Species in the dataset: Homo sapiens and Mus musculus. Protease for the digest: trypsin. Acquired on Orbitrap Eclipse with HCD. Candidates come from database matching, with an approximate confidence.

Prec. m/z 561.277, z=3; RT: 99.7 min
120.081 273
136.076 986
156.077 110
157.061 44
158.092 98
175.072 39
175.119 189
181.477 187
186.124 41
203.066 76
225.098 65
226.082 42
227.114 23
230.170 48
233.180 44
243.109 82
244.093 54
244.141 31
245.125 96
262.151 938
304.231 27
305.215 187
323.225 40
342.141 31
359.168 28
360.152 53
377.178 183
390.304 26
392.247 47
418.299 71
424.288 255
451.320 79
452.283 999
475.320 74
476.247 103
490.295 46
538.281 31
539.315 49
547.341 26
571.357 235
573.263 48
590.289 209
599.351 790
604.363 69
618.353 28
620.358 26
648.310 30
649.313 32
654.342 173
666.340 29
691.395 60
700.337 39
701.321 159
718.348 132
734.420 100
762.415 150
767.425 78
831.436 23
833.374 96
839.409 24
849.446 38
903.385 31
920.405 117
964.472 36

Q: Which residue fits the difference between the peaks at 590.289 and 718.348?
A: Here the gap is 128.059, a match for glutamine (Q) with its residue mass of 128.059.

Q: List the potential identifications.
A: (+304.21)-FFYSDQNVDSR
Confidence: confident
Lower-ranked matches: -

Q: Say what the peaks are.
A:
imm F	120.081
imm Y	136.076
y_1-NH3	158.092
internal-SD-CO	175.072
y_1	175.119
internal-SD	203.066
internal-QN	243.109
internal-DQ	244.093
y_2-H2O	244.141
y_2-NH3	245.125
y_2	262.151
cleaved tag	305.215
y_3-H2O	359.168
y_3-NH3	360.152
y_3	377.178
a_1	424.288
b_1	452.283
y_4	476.247
a_2	571.357
y_5-NH3	573.263
y_5	590.289
b_2	599.351
y_6-H2O	700.337
y_6-NH3	701.321
y_6	718.348
a_3	734.420
b_3	762.415
b_4-H2O	831.436
y_7	833.374
b_4	849.446
y_8-NH3	903.385
y_8	920.405
b_5	964.472